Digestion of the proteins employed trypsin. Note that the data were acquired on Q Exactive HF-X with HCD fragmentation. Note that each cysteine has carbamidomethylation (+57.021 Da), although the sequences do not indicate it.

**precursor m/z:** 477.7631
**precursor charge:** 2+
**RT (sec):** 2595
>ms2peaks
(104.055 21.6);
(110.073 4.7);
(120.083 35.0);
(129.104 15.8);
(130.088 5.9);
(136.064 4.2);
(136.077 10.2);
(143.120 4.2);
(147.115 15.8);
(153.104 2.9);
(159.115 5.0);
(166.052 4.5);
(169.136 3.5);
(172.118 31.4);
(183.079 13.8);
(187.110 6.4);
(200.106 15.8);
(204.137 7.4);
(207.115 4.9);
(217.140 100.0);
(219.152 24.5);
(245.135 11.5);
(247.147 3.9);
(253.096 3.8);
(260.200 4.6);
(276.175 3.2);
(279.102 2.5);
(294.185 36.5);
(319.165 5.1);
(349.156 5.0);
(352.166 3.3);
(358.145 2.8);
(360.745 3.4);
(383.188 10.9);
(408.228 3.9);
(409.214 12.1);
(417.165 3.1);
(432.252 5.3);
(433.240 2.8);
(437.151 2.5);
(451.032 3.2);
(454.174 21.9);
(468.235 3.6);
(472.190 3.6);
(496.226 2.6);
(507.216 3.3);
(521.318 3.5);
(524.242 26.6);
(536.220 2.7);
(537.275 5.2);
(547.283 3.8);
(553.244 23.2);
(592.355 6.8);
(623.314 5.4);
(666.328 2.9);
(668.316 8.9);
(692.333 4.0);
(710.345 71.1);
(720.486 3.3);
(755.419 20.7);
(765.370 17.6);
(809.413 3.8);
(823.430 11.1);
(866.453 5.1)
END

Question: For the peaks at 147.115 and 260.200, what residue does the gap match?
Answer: The distance between the peaks is 113.085, which fits the residue mass of leucine or isoleucine (L/I), 113.084.

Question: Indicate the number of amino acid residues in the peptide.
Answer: 8 residues.

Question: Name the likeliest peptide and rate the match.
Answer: AQYANFLK, firm

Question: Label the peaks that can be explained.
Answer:
120.083 → imm. F
129.104 → y1-H2O
130.088 → y1-NH3
136.077 → imm. Y
147.115 → y1
183.079 → b2-NH3
200.106 → b2
260.200 → y2
521.318 → y4
592.355 → y5
755.419 → y6
866.453 → y7-NH3
Probably co-isolated: NSHDVIPMENFK (3+), giving y2 294.185, y3 408.228, b4 454.174, y4 537.275, b5 553.244, b6 666.328, y5 668.316, y6 765.370